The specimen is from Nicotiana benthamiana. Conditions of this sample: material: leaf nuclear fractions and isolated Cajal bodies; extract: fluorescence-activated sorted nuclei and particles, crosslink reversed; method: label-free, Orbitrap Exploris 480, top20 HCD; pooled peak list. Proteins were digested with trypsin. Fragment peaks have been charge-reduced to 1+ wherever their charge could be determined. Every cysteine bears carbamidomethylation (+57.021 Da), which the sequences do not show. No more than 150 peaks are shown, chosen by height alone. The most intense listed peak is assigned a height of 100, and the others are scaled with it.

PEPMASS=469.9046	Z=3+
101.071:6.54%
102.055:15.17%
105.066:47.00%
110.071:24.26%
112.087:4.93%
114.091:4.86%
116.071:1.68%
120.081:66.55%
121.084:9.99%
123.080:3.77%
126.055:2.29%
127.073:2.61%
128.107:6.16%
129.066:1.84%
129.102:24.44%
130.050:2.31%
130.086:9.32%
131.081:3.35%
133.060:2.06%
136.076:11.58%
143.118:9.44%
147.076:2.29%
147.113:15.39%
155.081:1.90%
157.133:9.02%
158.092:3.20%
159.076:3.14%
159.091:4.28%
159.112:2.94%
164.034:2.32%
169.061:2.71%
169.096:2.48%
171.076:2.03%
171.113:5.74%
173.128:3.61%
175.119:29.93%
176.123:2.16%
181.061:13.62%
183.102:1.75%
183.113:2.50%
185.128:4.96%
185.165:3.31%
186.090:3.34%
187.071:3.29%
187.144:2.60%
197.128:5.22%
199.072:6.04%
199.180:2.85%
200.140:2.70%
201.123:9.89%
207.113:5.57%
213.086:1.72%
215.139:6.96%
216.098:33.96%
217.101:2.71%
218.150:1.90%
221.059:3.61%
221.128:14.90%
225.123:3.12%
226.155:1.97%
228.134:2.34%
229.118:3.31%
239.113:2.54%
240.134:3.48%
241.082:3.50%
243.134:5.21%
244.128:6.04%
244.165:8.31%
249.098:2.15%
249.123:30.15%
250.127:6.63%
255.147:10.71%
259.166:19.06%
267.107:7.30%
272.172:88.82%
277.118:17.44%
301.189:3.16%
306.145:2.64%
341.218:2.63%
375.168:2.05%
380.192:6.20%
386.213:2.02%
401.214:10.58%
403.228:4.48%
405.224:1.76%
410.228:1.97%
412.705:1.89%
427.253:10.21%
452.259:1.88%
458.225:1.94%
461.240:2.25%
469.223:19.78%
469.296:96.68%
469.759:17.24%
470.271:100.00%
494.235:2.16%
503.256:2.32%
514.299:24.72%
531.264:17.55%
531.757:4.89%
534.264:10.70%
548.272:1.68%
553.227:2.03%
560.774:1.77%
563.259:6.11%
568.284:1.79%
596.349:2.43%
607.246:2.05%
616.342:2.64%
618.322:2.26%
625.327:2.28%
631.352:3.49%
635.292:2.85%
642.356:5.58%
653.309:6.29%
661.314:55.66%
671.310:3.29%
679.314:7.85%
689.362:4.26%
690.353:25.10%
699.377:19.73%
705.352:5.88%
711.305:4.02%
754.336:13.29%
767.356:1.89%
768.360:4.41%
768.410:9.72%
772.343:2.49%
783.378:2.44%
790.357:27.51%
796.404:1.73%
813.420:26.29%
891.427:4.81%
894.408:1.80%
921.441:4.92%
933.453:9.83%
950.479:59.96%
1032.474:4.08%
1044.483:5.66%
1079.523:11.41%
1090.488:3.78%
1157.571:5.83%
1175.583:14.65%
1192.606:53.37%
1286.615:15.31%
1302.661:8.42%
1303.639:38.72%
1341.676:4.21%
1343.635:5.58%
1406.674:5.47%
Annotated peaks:
272.172	y2+
950.479	y8+
1192.606	y10+
1303.639	y11-NH3+
216.098	b2+
175.119	y1+
813.420	y7+
514.299	y4+
110.071	immonium H
699.377	y6+
531.264	y9-H2O++
102.055	immonium E
1175.583	y10-NH3+
1079.523	y9+
255.147	y2-NH3+
401.214	y3+
933.453	y8-NH3+
1302.661	y11-H2O+
267.107	internal-EH
215.139	internal-LE-CO
101.071	immonium Q
380.192	internal-LEH
199.072	b2-NH3+
642.356	y5+
243.134	internal-LE
112.087	immonium R-NH3
531.757	y9-NH3++
158.092	y1-NH3+
301.189	a3+
225.123	internal-LE-H2O
217.101	b2+ 13C
239.113	internal-EH-CO
625.327	y5-NH3+
176.123	y1+ 13C
494.235	internal-LEHN
249.098	internal-EH-H2O
375.168	b7-NH3++
458.225	b4+
894.408	b8+
Peptide: SQLEHNGQLEPR, 0.99
Modifications: none; Elemental formula: C58H94N20O21; Theoretical neutral mass: 1406.6902 Da; Precursor error: +1.2 ppm; Matched intensity: 37%; Bond coverage: 10 of 11